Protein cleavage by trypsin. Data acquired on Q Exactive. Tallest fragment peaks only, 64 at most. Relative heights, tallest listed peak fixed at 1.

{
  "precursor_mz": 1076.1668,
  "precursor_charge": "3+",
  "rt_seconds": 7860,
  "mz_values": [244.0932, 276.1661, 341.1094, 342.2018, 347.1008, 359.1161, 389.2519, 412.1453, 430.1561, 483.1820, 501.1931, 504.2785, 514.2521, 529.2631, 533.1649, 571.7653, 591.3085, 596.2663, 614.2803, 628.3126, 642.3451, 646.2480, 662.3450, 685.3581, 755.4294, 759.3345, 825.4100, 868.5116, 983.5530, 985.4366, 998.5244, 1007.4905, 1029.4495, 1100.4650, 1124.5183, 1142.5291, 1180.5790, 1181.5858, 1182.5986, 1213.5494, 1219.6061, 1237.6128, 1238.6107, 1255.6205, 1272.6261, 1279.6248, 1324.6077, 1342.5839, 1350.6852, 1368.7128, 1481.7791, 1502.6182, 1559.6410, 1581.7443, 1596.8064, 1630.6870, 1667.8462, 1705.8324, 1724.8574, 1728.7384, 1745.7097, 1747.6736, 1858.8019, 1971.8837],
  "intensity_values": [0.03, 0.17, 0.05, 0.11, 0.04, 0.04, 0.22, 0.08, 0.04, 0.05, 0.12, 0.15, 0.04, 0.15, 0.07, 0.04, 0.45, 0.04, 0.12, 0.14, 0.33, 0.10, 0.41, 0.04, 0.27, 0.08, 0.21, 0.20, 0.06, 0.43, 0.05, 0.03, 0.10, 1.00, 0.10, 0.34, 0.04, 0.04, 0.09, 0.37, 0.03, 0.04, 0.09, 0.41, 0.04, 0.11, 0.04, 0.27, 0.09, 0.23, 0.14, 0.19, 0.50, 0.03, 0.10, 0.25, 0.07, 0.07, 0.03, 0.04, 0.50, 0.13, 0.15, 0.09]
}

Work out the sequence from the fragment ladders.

A precursor at m/z 1076.1668 with charge 3+ means a neutral mass of 3225.479 Da.

The y-ion series, read from the C-terminus, with a start of 19.018 (water plus a proton):
y2 276.1661: +257.1483 = perhaps E + K, or R + T (order unknown)
y3 389.2519: +113.0858 = L/I
y4 504.2785: +115.0266 = D
y5 591.3085: +87.0300 = S
y6 662.3450: +71.0365 = A
y7 825.4100: +163.0650 = Y
y8 985.4366: +160.0266 = C(+57.02)
y9 1100.4650: +115.0284 = D
y10 1213.5494: +113.0844 = L/I
y11 1342.5839: +129.0345 = E
y12 1502.6182: +160.0343 = C(+57.02)
y13 1559.6410: +57.0228 = G
y14 1630.6870: +71.0460 = A
y15 1745.7097: +115.0227 = D
y16 1858.8019: +113.0922 = L/I
y17 1971.8837: +113.0818 = L/I
Delta mass, final y ion to intact peptide (MH+): 1254.60 = a gap (residues unknown)

The b ions, taken from the N-terminus, build up from a proton (1.007):
b2 244.0932: +243.0859 = perhaps D + Q, or E + N, or G + W (order unknown)
b3 359.1161: +115.0229 = D
b4 430.1561: +71.0400 = A
b5 501.1931: +71.0370 = A
b6 614.2803: +113.0872 = L/I
b ion 1029.4495: +415.1692 = a gap (residues unknown)
b ion 1142.5291: +113.0796 = L/I
b ion 1255.6205: +113.0914 = L/I
b ion 1368.7128: +113.0923 = L/I
b ion 1481.7791: +113.0663 = L/I
b ion 1596.8064: +115.0273 = D
b ion 1667.8462: +71.0398 = A
b ion 1724.8574: +57.0112 = G

The steps fix [243.0859]DAAL[415.1692]LLLLDAGC[Carbamidomethyl]ELDC[Carbamidomethyl]YASDL[257.1483], where a mass stands for residues that they leave open. Each L may be isoleucine.

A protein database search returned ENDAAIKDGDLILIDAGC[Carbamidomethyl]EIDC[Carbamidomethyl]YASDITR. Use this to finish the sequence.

EN accounts for the 243.0859 gap (calc. 243.086).
KDGD accounts for the 415.1692 gap (calc. 415.170).
TR accounts for the 257.1483 gap (calc. 257.149).
Whole peptide: calculated 3225.481 Da, measured 3225.479.

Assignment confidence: very strong, 99%
Assignments:
  244.0932 b2
  276.1661 y2
  341.1094 b3-H2O
  342.2018 internal DLI
  347.1008 internal GC[Carbamidomethyl]E
  359.1161 b3
  389.2519 y3
  412.1453 b4-H2O
  430.1561 b4
  483.1820 b5-H2O
  501.1931 b5
  504.2785 y4
  571.7653 b11++
  591.3085 y5
  596.2663 b6-H2O
  614.2803 b6
  628.3126 b12++
  662.3450 y6
  825.4100 y7
  985.4366 y8
  1007.4905 b19++
  1029.4495 b10
  1100.4650 y9
  1124.5183 b11-H2O
  1142.5291 b11
  1213.5494 y10
  1237.6128 b12-H2O
  1255.6205 b12
  1342.5839 y11
  1350.6852 b13-H2O
  1368.7128 b13
  1481.7791 b14
  1502.6182 y12
  1559.6410 y13
  1596.8064 b15
  1630.6870 y14
  1667.8462 b16
  1724.8574 b17
  1745.7097 y15
  1858.8019 y16
  1971.8837 y17